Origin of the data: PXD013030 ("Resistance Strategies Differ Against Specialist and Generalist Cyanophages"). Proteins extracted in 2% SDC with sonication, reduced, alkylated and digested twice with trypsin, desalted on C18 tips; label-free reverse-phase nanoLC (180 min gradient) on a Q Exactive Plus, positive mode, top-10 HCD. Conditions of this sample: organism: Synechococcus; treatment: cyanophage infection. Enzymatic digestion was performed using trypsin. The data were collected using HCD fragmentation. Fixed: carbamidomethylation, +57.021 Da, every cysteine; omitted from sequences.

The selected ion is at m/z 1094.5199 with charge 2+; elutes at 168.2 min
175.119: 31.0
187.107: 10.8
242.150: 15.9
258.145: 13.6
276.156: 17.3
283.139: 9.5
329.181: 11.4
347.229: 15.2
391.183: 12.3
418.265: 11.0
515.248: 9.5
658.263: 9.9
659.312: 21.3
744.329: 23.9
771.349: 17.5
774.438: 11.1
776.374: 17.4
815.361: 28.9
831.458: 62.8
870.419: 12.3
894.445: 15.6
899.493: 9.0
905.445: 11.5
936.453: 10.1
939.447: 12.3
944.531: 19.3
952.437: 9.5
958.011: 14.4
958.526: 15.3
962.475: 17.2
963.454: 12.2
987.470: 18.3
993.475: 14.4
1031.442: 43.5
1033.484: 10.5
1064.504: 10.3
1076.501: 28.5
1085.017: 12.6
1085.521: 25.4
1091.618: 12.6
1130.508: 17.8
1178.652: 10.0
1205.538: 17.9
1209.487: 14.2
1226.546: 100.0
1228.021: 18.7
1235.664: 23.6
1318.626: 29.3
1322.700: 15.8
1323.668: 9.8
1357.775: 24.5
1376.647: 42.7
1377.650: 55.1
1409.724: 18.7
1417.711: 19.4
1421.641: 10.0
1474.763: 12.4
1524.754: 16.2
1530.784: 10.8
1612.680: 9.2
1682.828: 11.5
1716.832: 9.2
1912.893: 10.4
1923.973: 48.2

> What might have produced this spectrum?
VDADAGELVLEHYGNTIDEK
Confidence: firm, 99%

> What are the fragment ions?
| m/z | ion |
|---|---|
| 276.156 | y_2 +EK |
| 391.183 | y_3 +D |
| 776.374 | y_7 |
| 939.447 | y_8 +Y |
| 1076.501 | y_9 +H |
| 1205.538 | y_10 +E |
| 1318.626 | y_11 +L |
| 1417.711 | y_12 +V |
| 1530.784 | y_13 +L |
| 1716.832 | y_15 +GE |
| 894.445 | y_16++ +A |
| 987.470 | y_18++ +AD |
| 658.263 | b_7 |
| 771.349 | b_8 +L |
| 870.419 | b_9 +V |
| 1912.893 | b_18 |
| 187.107 | a_2 |
| 258.145 | a_3 |
| 1085.521 | p-H2O++ |
| 329.181 | NTI internal |

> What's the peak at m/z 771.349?
You are looking at b_8 at m/z 771.349, which corresponds to the first 8 residues (VDADAGEL), charge 1+.